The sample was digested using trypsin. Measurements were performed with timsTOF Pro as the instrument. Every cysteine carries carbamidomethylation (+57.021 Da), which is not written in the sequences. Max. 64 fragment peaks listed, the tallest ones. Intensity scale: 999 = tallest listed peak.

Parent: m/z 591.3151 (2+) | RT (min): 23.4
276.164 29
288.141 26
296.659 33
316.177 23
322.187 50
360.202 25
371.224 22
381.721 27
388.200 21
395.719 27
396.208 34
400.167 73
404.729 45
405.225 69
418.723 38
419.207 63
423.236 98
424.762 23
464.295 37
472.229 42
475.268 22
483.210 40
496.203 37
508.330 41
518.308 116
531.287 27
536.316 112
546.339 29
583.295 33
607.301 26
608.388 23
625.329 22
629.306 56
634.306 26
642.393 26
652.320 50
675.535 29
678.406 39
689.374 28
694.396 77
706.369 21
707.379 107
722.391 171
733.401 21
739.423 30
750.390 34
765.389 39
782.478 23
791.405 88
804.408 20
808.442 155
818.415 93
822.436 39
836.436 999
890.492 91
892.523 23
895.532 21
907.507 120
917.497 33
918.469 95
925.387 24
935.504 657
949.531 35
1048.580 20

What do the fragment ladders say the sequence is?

The precursor sits at m/z 591.3151 with charge 2+, so the neutral mass is 1180.616 Da.

Series: b; read from: N-terminus; start: a proton (1.007):
b 322.187: +321.180 = an unresolved gap
b 423.236: +101.049 = T
b 536.316: +113.080 = L/I
b 722.391: +186.075 = W
b 836.436: +114.045 = N
b 935.504: +99.068 = V
b 1048.580: +113.076 = L/I
MH+ less water exceeds the last b ion by 115.03, corresponding to D

That gives [gap 321.180]TLWNVLD; these steps do not settle the rest. L = Leu or Ile.

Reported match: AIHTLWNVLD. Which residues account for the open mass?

- AIH: calculated 321.180, observed 321.180
Calculated mass 1180.624 Da; observed 1180.616 Da.

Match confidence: 0.99
Interpreted peaks: b3 (322.187) | b4-H2O (405.225) | b7^2 (418.723) | b4 (423.236) | b5-H2O (518.308) | b5 (536.316) | a6 (694.396) | b6 (722.391) | a7 (808.442) | b7-H2O (818.415) | b7 (836.436) | a8 (907.507) | b8-H2O (917.497) | b8-NH3 (918.469) | b8 (935.504) | b9 (1048.580)